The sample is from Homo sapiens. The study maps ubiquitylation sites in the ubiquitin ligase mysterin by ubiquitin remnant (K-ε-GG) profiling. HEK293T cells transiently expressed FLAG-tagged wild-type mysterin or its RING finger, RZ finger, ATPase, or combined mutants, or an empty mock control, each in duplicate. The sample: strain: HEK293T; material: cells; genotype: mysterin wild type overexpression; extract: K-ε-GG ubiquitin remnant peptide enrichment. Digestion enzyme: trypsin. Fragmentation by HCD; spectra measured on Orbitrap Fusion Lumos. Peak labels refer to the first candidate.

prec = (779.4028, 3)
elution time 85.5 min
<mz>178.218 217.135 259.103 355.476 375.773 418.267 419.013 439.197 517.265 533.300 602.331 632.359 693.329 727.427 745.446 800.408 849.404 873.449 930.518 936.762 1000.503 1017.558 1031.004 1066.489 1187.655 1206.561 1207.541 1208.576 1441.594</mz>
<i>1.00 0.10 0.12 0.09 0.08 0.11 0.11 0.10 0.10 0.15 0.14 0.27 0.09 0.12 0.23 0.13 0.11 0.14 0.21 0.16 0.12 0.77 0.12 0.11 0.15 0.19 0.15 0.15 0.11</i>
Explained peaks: y4 at 418.267 | y5 +D at 533.300 | y6 +V at 632.359 | y7 +L at 745.446 | y9 +GQ at 930.518 | y10 +S at 1017.558 | y12 +GI at 1187.655 | b3 +SGN at 259.103 | b10 at 1206.561 | y7-H2O at 727.427
Plausible peptides:
1. SGNIK[GG]LC[Carbamidomethyl]DFGISGQLVDSIAK (90%)
Modifications: a diglycine remnant of ubiquitin on K5 and carbamidomethylation on C7 | Calculated monoisotopic mass: 2335.1842 Da | Precursor error: +1.0 ppm | Backbone bonds with an ion: 9 of 20 | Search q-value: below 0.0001 | Protein match: Dual specificity mitogen-activated protein kinase kinase 4 (MAP2K4, P45985) | Observed mass: 2335.187 Da